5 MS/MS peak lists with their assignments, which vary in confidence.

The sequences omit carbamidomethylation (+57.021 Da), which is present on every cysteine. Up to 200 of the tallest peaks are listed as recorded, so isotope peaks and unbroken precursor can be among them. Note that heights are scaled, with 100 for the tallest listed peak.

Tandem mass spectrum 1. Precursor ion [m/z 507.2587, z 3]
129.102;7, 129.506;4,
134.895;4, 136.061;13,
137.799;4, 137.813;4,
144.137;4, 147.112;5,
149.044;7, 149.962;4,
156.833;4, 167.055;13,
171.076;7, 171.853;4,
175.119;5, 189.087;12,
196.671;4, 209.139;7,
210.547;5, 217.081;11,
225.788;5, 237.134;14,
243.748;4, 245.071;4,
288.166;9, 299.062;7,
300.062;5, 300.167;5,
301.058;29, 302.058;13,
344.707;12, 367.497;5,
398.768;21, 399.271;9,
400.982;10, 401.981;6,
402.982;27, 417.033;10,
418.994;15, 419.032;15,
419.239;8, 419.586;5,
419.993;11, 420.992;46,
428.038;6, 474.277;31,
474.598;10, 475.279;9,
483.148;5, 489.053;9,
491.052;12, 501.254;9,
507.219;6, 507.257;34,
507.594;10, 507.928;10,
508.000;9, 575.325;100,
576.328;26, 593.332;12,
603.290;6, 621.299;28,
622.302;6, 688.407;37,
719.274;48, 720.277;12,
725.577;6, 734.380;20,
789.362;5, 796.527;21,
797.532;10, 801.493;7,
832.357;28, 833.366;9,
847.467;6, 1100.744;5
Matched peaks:
175.119  y1 +R
474.277  y4 +GNK
575.325  y5 +T
288.166  y5²⁺
688.407  y6 +L
344.707  y6²⁺
801.493  y7 +I
237.134  b2 +HV
719.274  b6
832.357  b7 +I
593.332  y11-H3PO4²⁺
419.239  b4-H3PO4
621.299  b6-H3PO4
734.380  b7-H3PO4
847.467  b8-H3PO4
474.598  prec-H3PO4³⁺
501.254  prec-H2O³⁺
507.257  prec³⁺
300.167  internal GNK
483.148  internal S[Phospho]LSD
475.279  y4 M+1
507.594  prec³⁺ M+1
507.928  prec³⁺ M+2
576.328  y5 M+1
622.302  b6-H3PO4 M+1
720.277  b6 M+1
833.366  b7 M+1
Ranking:
1) HVS[Phospho]LSDILTGNKR, probability 65%
2) HVSLS[Phospho]DILTGNKR, probability 30%

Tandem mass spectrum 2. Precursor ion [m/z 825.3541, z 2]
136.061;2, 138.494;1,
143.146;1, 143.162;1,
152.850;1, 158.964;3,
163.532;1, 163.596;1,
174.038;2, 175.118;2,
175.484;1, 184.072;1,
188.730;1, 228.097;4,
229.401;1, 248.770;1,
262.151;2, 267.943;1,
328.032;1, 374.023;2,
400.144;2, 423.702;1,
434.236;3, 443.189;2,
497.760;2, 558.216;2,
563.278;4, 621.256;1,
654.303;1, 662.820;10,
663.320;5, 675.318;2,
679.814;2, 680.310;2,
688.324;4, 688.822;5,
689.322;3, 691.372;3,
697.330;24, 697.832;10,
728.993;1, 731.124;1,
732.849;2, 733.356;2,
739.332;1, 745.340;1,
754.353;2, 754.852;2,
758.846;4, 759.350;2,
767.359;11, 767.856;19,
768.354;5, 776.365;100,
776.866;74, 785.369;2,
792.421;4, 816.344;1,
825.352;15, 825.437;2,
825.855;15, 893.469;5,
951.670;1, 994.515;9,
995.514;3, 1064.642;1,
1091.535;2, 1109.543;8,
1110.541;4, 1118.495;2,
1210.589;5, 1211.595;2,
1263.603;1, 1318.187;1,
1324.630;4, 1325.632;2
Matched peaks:
175.118  y1 +R
262.151  y2 +S
434.236  y4 +AT
563.278  y5 +E
691.372  y6 +K
792.421  y7 +T
893.469  y8 +T
994.515  y9 +T
497.760  y9²⁺
1109.543  y10 +D
1210.589  y11 +T
1324.630  y12 +N
662.820  y12²⁺
1091.535  y10-H2O
654.303  y12-NH3²⁺
697.330  y13-H3PO4²⁺
732.849  y14-H3PO4²⁺
228.097  b3-H3PO4
443.189  b5-H3PO4
558.216  b6-H3PO4
1118.495  b11-H3PO4
776.365  prec-H3PO4²⁺
816.344  prec-H2O²⁺
825.352  prec²⁺
663.320  y12²⁺ M+1
697.832  y13-H3PO4²⁺ M+1
733.356  y14-H3PO4²⁺ M+1
776.866  prec-H3PO4²⁺ M+1
825.855  prec²⁺ M+1
995.514  y9 M+1
1110.541  y10 M+1
1211.595  y11 M+1
1325.632  y12 M+1
Ranking:
1) SAS[Phospho]NTDTTTKEATSR, probability 95%
Calculated monoisotopic mass: 1648.6941 Da | Share of listed intensity explained: 76%

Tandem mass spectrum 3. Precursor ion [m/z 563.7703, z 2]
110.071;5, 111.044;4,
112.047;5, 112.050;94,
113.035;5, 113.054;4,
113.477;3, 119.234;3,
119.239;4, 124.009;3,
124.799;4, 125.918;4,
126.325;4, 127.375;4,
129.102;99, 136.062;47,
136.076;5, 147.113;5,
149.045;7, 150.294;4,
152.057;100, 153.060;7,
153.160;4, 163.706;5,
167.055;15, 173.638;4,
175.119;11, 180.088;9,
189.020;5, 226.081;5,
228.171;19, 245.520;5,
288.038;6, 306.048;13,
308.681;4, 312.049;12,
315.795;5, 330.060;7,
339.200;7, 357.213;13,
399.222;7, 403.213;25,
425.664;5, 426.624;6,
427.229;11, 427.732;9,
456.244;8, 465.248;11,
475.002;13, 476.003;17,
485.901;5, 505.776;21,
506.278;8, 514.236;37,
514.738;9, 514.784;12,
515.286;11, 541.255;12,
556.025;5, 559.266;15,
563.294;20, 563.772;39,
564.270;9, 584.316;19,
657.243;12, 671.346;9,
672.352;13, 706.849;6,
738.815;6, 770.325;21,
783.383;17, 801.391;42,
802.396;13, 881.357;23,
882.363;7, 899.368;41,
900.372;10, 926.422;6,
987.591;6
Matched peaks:
175.119  y1 +R
403.213  y3 +PM
657.243  y5 +SS[Phospho]
770.325  y6 +I
899.368  y7 +E
514.236  y8²⁺ +K
228.171  b2 +VK
357.213  b3 +E
559.266  y5-H3PO4
672.352  y6-H3PO4
801.391  y7-H3PO4
881.357  y7-H2O
465.248  y8-H3PO4²⁺
339.200  b3-H2O
514.784  prec-H3PO4²⁺
563.772  prec²⁺
514.738  y8²⁺ M+1
515.286  prec-H3PO4²⁺ M+1
564.270  prec²⁺ M+1
802.396  y7-H3PO4 M+1
882.363  y7-H2O M+1
900.372  y7 M+1
Ranking:
1) VKEISS[Phospho]PMR, probability 75%
2) VKEIS[Phospho]SPMR, probability 25%

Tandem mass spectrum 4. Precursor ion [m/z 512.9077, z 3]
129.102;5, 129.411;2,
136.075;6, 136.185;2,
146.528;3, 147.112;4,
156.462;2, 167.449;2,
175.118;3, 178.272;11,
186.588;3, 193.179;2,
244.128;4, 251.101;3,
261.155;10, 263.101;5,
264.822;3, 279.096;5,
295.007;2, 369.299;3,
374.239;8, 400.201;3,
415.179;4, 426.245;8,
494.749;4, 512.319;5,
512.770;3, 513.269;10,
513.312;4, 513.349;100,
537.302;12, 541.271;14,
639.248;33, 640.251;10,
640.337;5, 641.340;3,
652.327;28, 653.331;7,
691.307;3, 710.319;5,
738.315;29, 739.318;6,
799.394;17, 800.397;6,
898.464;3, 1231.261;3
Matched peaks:
147.112  y1 +K
261.155  y2 +N
374.239  y3 +I
537.302  y4 +Y
652.327  y5 +D
799.394  y6 +F
400.201  y6²⁺
898.464  y7 +V
639.248  b5
738.315  b6 +V
129.102  y1-H2O
244.128  y2-NH3
426.245  b4-H3PO4
541.271  b5-H3PO4
640.337  b6-H3PO4
710.319  a6
251.101  internal DY-CO
263.101  internal FD
279.096  internal DY
136.075  Y immonium
640.251  b5 M+1
641.340  b6-H3PO4 M+1
653.331  y5 M+1
739.318  b6 M+1
800.397  y6 M+1
Ranking:
1) S[Phospho]RTVDVFDYINK, probability 90%
2) SRT[Phospho]VDVFDYINK, probability 5%
Calculated monoisotopic mass: 1535.7021 Da | Share of listed intensity explained: 58%

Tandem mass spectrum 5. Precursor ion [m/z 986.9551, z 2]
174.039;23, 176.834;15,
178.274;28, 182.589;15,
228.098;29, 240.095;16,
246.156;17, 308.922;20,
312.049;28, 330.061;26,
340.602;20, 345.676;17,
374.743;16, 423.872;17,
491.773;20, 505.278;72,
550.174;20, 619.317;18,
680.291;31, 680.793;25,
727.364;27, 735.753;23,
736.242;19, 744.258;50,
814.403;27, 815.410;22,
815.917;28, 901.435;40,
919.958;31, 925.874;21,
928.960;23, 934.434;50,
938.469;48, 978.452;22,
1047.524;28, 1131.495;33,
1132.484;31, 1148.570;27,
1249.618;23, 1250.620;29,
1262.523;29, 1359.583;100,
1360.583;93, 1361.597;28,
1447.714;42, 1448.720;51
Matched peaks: nothing assigned
Ranking: unassigned

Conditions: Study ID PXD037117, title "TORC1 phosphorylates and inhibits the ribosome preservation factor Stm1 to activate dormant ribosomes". Species listed for the study: Saccharomyces cerevisiae and Homo sapiens. Analysis was carried out on Orbitrap Fusion Lumos.